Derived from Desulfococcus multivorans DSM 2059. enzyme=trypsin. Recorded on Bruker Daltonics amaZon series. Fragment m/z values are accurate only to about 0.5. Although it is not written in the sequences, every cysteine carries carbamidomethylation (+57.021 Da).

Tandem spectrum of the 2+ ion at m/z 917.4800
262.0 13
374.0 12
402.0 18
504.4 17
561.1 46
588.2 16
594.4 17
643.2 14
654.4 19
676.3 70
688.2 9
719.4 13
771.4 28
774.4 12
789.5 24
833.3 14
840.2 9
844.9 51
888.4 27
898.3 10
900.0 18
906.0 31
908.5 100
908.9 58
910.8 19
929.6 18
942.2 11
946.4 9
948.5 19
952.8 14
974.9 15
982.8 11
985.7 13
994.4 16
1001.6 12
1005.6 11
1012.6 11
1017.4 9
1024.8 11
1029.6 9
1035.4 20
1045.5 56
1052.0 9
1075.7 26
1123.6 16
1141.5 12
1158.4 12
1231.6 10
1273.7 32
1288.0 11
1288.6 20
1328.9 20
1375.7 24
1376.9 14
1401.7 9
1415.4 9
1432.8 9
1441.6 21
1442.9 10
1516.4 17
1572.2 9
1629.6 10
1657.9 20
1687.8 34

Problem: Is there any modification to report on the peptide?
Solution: No reportable modification.

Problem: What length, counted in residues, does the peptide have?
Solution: Length: 18 residues.

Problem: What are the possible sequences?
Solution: SGSQVFLNLVIDGADGNK, probability 99%

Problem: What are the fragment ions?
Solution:
m/z 561.1: y6
m/z 676.3: y7
m/z 888.4: y9
m/z 1375.7: y13
m/z 719.4: b7
m/z 833.3: b8
m/z 946.4: b9
m/z 1045.5: b10
m/z 1273.7: b12
m/z 1401.7: b14
m/z 1687.8: b17
m/z 771.4: y8-H2O
m/z 588.2: b6-H2O
m/z 1141.5: b11-NH3
m/z 908.5: precursor-H2O 2+

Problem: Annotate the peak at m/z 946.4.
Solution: The peak at m/z 946.4 belongs to b9, i.e. the first 9 residues (SGSQVFLNL), charge 1+.

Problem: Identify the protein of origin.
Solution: Large ribosomal subunit protein bL25 (rplY, S7UK40), residues 57 to 74.